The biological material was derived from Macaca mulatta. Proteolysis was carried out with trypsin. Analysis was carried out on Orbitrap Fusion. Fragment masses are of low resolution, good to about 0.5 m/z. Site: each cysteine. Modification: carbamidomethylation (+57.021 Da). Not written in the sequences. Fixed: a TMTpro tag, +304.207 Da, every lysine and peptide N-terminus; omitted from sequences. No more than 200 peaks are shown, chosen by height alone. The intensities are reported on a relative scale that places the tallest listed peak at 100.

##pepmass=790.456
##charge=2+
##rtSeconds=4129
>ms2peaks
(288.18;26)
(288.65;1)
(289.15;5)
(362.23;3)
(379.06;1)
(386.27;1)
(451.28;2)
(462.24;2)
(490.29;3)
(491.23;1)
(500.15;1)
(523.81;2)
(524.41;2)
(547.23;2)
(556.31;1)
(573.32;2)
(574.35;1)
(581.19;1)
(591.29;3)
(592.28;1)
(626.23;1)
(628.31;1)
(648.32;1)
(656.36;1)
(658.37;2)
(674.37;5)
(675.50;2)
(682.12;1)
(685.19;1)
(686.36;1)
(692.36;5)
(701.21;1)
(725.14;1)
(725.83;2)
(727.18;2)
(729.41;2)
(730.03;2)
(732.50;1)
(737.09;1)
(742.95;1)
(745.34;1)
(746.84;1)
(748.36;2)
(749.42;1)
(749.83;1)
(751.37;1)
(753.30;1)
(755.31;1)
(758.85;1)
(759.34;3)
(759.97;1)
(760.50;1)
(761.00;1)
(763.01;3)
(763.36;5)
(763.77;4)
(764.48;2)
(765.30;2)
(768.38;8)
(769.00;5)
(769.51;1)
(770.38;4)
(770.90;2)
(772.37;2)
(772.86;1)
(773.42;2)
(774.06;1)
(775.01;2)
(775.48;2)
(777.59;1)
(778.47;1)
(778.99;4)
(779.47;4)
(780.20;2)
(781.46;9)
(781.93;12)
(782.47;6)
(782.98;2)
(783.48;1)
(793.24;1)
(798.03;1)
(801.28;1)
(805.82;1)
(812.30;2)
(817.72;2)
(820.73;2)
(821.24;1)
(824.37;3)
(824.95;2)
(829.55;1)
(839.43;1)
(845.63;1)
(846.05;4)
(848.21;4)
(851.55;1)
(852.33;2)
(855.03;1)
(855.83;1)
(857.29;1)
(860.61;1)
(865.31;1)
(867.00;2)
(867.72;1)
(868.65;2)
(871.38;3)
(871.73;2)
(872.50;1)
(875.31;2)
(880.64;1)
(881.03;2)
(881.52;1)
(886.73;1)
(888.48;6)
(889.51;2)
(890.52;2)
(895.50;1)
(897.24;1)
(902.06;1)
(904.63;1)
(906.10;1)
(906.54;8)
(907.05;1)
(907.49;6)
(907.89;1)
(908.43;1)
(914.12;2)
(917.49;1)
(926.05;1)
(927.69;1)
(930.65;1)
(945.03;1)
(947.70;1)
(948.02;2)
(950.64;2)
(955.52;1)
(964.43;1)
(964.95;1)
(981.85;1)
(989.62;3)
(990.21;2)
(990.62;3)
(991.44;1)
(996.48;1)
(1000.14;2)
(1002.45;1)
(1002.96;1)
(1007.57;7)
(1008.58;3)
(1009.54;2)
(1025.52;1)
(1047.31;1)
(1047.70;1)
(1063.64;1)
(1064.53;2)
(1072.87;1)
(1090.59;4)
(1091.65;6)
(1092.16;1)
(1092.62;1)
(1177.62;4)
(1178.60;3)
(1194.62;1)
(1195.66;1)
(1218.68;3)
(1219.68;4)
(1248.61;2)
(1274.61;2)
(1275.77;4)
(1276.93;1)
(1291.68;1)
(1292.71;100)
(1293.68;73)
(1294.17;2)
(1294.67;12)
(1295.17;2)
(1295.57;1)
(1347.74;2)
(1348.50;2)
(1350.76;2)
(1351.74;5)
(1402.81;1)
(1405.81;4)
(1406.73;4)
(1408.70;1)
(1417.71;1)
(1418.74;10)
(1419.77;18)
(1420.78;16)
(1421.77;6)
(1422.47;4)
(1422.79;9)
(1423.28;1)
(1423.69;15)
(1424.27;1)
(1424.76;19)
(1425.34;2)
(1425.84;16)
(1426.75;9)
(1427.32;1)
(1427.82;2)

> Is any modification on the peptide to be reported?
Nope.

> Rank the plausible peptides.
#1 GQTTTLTGLDIR (confident)

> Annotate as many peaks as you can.
y2+ (288.18); b1+ (362.23); a2+ (462.24); b2+ (490.29); b2+ isotope (491.23); b3+ (591.29); b3+ isotope (592.28); b4+ (692.36); precursor-H2O++ (781.46); b6+ (906.54); b7+ (1007.57); b7+ isotope (1008.58); y10+ (1090.59); b9+ (1177.62); b9+ isotope (1178.60); y11+ (1218.68); b10-NH3+ (1275.77); b10-NH3+ isotope (1276.93); b10+ (1292.71); b10+ isotope (1293.68); b11+ (1405.81)